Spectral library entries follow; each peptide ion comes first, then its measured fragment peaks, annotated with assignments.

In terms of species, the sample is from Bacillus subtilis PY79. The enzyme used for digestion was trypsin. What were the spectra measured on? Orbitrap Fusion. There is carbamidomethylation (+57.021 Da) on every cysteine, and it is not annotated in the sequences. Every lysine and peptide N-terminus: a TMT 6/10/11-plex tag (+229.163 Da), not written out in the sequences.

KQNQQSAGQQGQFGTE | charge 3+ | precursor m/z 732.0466
mz 101.071 abund 84 <Imm-Q>
mz 120.080 abund 248 <Imm-F>
mz 148.060 abund 115 <y1>
mz 150.110 abund 120
mz 169.060 abund 66
mz 186.087 abund 148 <int. GQ>
mz 230.170 abund 158 <tag ion>
mz 231.097 abund 90 <y2-H2O>
mz 249.108 abund 90 <y2>
mz 259.270 abund 721
mz 288.119 abund 164 <y3-H2O>
mz 297.119 abund 107
mz 415.762 abund 78
mz 608.365 abund 105
mz 715.896 abund 70
mz 830.517 abund 64
mz 929.600 abund 95 <a4>
mz 957.590 abund 240 <b4>
mz 1057.654 abund 208 <a5>
mz 1085.648 abund 519 <b5>
mz 1144.683 abund 98 <a6>
mz 1154.670 abund 308 <b6-H2O>
mz 1172.682 abund 765 <b6>
mz 1225.708 abund 177 <b7-H2O>
mz 1243.713 abund 657 <b7>
mz 1300.748 abund 875 <b8>
mz 1317.766 abund 552
mz 1400.804 abund 366 <a9>
mz 1411.775 abund 140 <b9-NH3>
mz 1428.792 abund 1000 <b9>
mz 1445.825 abund 205
mz 1462.684 abund 178
mz 1528.863 abund 120 <a10>
mz 1556.859 abund 322 <b10>
mz 1596.856 abund 160 <b11-NH3>
mz 1613.880 abund 523 <b11>
mz 1630.908 abund 206
mz 1696.909 abund 68
mz 1724.912 abund 100 <b12-NH3>
mz 1741.926 abund 201 <b12>
Posterior probability: 95%

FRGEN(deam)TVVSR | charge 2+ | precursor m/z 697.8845
mz 175.119 abund 181 <y1>
mz 176.160 abund 81
mz 178.232 abund 92
mz 188.160 abund 63
mz 230.171 abund 402 <tag ion>
mz 245.125 abund 81 <y2-NH3>
mz 248.182 abund 109
mz 259.268 abund 997
mz 315.178 abund 63
mz 369.212 abund 81
mz 376.277 abund 85
mz 417.720 abund 280 <b5++>
mz 491.320 abund 74
mz 517.310 abund 54
mz 543.327 abund 56 <y5-H2O>
mz 561.337 abund 524 <y5>
mz 630.361 abund 63
mz 634.378 abund 1000
mz 665.892 abund 92
mz 667.868 abund 66
mz 688.880 abund 88 <p-H2O++>
mz 689.372 abund 329 <p-NH3++>
mz 691.411 abund 114 <a4>
mz 702.378 abund 69 <b4-NH3>
mz 719.405 abund 72 <b4>
mz 720.391 abund 68
mz 737.416 abund 165
mz 762.448 abund 96
mz 817.406 abund 201 <b5-NH3>
mz 834.433 abund 471 <b5>
mz 862.428 abund 54 <y8>
mz 918.452 abund 63 <b6-NH3>
mz 935.476 abund 131 <b6>
mz 1172.653 abund 59
mz 1219.606 abund 135
mz 1236.635 abund 72
mz 1315.704 abund 55
mz 1351.724 abund 166
mz 1359.726 abund 80
mz 1394.763 abund 890 <p>
Posterior probability: 99%